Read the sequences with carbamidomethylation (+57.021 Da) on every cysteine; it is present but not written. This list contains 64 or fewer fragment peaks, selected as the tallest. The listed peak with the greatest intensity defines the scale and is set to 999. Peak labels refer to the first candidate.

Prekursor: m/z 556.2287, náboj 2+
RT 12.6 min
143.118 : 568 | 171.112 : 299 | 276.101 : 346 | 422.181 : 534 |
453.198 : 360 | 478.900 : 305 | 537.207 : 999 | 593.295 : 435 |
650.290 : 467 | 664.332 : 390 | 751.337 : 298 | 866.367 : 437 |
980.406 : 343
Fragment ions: y_3 (422.18), y_4 (537.21), y_5 (650.29), y_6 (751.34), y_7 (866.37), y_8 (980.41)
Candidates, best first:
* MNDTIDSCR (firm, 99%)
Chemical formula: C41H70N14O18S2 | Backbone bonds with an ion: 6 of 8 | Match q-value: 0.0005 | Residues whose order the peaks leave open: S7-R9

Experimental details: Conditions of this sample: material: biological traces on historical clothing; extract: SDS-PAGE single band, trypsin digest. Proteolysis: trypsin. Note that the instrument was Orbitrap Astral.